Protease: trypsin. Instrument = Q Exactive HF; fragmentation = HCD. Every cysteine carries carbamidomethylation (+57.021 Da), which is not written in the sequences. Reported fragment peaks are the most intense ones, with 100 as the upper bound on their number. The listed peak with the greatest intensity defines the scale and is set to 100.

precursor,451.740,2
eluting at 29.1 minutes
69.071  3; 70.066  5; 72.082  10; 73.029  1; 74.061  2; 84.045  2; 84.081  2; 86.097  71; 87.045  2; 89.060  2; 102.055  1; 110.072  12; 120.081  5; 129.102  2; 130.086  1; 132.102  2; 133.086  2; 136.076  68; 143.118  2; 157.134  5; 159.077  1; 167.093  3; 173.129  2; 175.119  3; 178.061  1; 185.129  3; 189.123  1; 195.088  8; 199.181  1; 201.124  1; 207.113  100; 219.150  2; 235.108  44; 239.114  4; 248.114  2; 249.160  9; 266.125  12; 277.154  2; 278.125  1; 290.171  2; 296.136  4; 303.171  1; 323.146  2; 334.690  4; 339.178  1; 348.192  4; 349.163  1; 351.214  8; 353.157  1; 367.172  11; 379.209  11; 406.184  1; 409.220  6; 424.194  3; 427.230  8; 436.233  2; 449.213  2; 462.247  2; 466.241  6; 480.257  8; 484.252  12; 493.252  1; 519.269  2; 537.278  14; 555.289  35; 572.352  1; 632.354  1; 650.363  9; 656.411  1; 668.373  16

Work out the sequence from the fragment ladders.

Precursor neutral mass is 901.465 Da (m/z 451.740, charge state 2+).

y series, read from the C-terminus, starting from water plus a proton (19.018):
y1 132.102: +113.084 = L/I
y2 189.123: +57.021 = G
y3 290.171: +101.048 = T
y4 427.230: +137.059 = H
y5 484.252: +57.022 = G
y6 555.289: +71.037 = A
y7 668.373: +113.084 = L/I
Interval from the last y ion to the full peptide (MH+): 234.10 = a mass that would fit A + Y, or F + S, or H + P

We read the b series from the N-terminus, starting from a proton (1.007):
b2 235.108: +234.101 = a mass that would fit A + Y, or F + S, or H + P
b3 348.192: +113.084 = L/I

Sequence with mass gaps: [234.101 Da]LAGHTGL. I and L are not distinguished.

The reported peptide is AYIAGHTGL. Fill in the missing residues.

AY accounts for the 234.101 gap (calc. 234.100).
Total: 901.466 Da calculated, 901.465 Da from the precursor.

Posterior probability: 99%
Fragment annotation:
74.061: immonium T
86.097: immonium L/I
110.072: immonium H
132.102: y1
136.076: immonium Y
157.134: int. IA-CO
159.077: int. TG
167.093: int. GH-CO
185.129: int. IA
189.123: y2
195.088: int. GH
207.113: a2
235.108: b2
239.114: int. HT
249.160: int. YI-CO
266.125: int. AGH
277.154: int. YI
278.125: int. GHT-H2O
290.171: y3
296.136: int. GHT
334.690: y7²⁺
348.192: b3
353.157: int. GHTG
367.172: int. AGHT
379.209: int. IAGH
409.220: y4-H2O
427.230: y4
466.241: y5-H2O
484.252: y5
537.278: y6-H2O
555.289: y6
650.363: y7-H2O
668.373: y7